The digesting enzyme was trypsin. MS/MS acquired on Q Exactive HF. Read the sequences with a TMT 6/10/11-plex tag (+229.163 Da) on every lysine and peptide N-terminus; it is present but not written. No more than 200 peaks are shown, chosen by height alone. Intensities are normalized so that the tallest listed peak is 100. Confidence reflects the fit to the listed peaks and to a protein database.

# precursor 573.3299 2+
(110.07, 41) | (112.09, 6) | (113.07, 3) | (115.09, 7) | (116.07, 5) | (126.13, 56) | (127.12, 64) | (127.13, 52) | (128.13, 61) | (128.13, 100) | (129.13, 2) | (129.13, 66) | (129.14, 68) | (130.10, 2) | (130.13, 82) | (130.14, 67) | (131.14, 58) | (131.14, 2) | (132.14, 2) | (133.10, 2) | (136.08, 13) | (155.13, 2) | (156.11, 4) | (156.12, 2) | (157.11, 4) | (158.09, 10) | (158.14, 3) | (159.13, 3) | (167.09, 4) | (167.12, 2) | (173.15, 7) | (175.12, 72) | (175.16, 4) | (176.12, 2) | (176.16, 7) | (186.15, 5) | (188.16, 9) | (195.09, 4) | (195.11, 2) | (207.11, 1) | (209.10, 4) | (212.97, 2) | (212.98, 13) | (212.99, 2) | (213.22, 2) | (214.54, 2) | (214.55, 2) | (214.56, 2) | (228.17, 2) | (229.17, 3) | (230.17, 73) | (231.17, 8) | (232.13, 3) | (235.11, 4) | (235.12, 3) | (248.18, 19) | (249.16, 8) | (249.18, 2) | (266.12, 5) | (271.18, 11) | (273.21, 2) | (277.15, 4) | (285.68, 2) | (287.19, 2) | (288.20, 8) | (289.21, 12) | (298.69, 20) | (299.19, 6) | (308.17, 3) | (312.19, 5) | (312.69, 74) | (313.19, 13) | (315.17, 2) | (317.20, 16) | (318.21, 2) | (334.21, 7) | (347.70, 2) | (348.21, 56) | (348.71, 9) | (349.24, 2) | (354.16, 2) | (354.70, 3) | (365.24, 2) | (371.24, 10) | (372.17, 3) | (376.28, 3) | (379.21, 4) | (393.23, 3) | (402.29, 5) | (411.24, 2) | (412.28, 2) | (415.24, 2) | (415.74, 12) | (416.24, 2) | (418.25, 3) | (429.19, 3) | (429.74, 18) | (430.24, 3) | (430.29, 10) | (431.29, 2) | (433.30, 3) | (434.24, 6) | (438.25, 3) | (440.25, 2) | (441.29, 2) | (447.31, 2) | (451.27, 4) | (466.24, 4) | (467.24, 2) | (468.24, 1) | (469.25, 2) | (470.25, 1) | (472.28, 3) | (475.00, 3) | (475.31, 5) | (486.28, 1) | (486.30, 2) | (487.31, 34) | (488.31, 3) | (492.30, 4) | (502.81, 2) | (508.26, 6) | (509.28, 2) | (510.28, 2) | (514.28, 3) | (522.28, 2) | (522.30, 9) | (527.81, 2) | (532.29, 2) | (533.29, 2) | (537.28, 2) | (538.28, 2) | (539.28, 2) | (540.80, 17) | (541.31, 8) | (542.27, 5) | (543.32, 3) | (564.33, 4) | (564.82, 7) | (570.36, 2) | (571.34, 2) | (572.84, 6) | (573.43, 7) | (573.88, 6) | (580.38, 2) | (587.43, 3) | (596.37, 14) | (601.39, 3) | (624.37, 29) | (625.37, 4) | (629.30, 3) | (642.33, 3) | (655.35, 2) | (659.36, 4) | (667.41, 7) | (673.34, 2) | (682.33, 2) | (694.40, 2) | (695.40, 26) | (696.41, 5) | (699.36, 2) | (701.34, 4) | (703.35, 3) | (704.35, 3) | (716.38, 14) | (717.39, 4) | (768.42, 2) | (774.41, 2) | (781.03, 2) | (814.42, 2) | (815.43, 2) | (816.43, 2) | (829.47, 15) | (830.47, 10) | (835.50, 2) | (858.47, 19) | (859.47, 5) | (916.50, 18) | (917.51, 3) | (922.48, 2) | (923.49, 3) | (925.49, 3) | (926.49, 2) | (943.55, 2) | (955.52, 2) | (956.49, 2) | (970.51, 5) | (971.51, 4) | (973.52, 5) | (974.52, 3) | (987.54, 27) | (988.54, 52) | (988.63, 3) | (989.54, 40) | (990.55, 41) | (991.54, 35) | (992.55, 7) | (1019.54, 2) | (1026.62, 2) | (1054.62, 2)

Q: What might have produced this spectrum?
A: SLGHAYIR
Confidence: 99%

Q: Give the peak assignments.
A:
128.13	reporter ion
130.13	reporter ion
312.69	b4 2+
230.17	cleaved tag
175.12	y1
129.14	reporter ion
130.14	reporter ion
129.13	reporter ion
127.12	reporter ion
128.13	reporter ion
131.14	reporter ion
126.13	reporter ion
348.21	b5 2+
127.13	reporter ion
110.07	immonium H
487.31	b3
624.37	b4
695.40	b5
858.47	b6
429.74	b6 2+
317.20	b1
829.47	y7
716.38	y6
596.37	a4
313.19	b4 2+ M+1
136.08	immonium Y
289.21	a1
271.18	y2-NH3
830.47	a6
158.09	y1-NH3
430.29	b2
348.71	b5 2+ M+1
522.30	y4
249.16	internal-YI-CO
231.17	cleaved tag M+1
288.20	y2
667.41	a5
564.82	precursor-NH3 2+
112.09	immonium R-NH3
434.24	y3-NH3
402.29	a2
859.47	b6 M+1
696.41	b5 M+1
266.12	internal-GHA
209.10	internal-HA
659.36	y5
195.09	internal-GH
564.33	precursor-H2O 2+
451.27	y3
625.37	b4 M+1
235.11	internal-AY
167.09	internal-GH-CO
717.39	y6 M+1
157.11	y1-H2O
379.21	internal-LGHA
277.15	internal-YI
429.19	internal-GHAY
642.33	y5-NH3
430.24	b6 2+ M+1
488.31	b3 M+1
372.17	internal-HAY
308.17	internal-LGH
129.13	reporter ion
176.12	y1 M+1
318.21	b1 M+1
131.14	reporter ion
132.14	reporter ion M+1
699.36	y6-NH3
415.24	y7 2+
431.29	b2 M+1
412.28	b2-H2O
486.28	b7 2+
207.11	internal-AY-CO

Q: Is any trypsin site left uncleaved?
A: Missed sites: 0.